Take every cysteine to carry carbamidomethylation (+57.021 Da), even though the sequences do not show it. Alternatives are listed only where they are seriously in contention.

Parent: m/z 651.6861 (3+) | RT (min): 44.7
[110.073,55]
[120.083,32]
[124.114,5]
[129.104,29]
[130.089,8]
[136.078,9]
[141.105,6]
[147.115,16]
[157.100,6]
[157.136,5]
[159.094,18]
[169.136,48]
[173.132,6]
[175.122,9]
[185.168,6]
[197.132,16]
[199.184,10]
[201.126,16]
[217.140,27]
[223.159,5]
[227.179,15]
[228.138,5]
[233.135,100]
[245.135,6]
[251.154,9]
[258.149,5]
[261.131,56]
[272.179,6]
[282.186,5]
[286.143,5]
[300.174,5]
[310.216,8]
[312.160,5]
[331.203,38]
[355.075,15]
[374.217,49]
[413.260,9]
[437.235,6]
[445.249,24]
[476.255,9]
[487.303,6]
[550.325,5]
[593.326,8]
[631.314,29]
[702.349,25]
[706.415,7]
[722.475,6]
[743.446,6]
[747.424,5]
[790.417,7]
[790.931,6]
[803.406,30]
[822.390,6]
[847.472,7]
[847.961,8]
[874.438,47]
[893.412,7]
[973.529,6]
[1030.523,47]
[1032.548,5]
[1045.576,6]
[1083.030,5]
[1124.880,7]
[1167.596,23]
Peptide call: M(+15.99)LLIWLHGVATAGENPSK - 0.99
PTMs: oxidation on M1; Elemental formula: C88H141N23O25S; Theoretical neutral mass: 1952.0190 Da; Mass error: +9.0 ppm; Matched intensity: 70%; Bonds covered: 12 of 17; Source protein: Ankyrin repeat and death domain-containing protein 1A (ANKDD1A, Q495B1); Measured neutral mass: 1952.036 Da
Interpreted peaks: 147.12 (y1); 331.20 (y3); 445.25 (y4); 631.31 (y6); 702.35 (y7); 803.41 (y8); 874.44 (y9); 1030.52 (y11); 1167.60 (y12); 790.42 (y15^2+); 261.13 (b2); 374.22 (b3); 487.30 (b4); 129.10 (y1-18); 130.09 (y1-17); 157.10 (y3-18^2+); 197.13 (b2-64); 310.22 (b3-64); 722.48 (b6-64); 233.14 (a2); 199.18 (int LL-28); 223.16 (int LH-28); 227.18 (int LL); 228.14 (int GVA); 251.15 (int LH); 272.18 (int IW-28); 300.17 (int IW); 413.26 (int LIW); 437.24 (int WLH); 550.33 (int IWLH); 110.07 (immonium H); 159.09 (immonium W)

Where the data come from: Sample source (organism): Homo sapiens. The protease used was trypsin. Fragmented by HCD.